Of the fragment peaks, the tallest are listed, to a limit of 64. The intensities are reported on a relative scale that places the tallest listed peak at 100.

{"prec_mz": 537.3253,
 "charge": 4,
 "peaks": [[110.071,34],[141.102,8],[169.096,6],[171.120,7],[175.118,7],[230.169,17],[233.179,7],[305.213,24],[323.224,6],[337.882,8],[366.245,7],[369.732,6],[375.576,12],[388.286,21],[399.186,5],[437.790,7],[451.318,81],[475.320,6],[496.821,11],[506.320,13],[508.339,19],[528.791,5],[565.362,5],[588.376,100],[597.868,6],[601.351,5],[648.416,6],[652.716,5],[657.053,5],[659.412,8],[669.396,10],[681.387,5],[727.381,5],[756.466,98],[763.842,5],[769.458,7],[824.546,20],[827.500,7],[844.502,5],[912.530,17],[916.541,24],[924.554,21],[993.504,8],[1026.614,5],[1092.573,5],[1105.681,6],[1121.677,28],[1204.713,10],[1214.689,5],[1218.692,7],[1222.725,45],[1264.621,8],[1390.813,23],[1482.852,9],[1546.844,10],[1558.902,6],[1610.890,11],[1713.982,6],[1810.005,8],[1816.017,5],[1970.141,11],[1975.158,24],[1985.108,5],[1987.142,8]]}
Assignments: 588.376 -> y2, 756.466 -> y4, 451.318 -> y1, 1222.725 -> b6, 110.071 -> immonium H, 1121.677 -> b5, 305.213 -> intact tag, 1390.813 -> b8, 924.554 -> y6, 496.821 -> b4 2+, 1204.713 -> b6-H2O, 659.412 -> y3, 141.102 -> internal PA-CO, 827.500 -> y5, 1558.902 -> b10, 169.096 -> internal PA, 399.186 -> internal AETP
Candidate: [TMTpro]-AK[TMTpro]P[Oxidation]AETPAPAHK[TMTpro]
P(correct): 35%
Precursor neutral mass: 2145.272 Da

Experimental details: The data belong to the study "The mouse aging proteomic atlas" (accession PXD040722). This one is from Mus musculus. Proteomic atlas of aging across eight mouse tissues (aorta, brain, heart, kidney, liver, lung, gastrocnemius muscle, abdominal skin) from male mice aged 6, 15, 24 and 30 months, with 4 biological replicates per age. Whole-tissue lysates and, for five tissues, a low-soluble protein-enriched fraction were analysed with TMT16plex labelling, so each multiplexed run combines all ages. Conditions of this sample: strain: C57BL/6J; genotype: wild type; mixed in run: ages 6, 15, 24 and 30 months. The proteins underwent trypsin digestion. Measured on Orbitrap Fusion Lumos.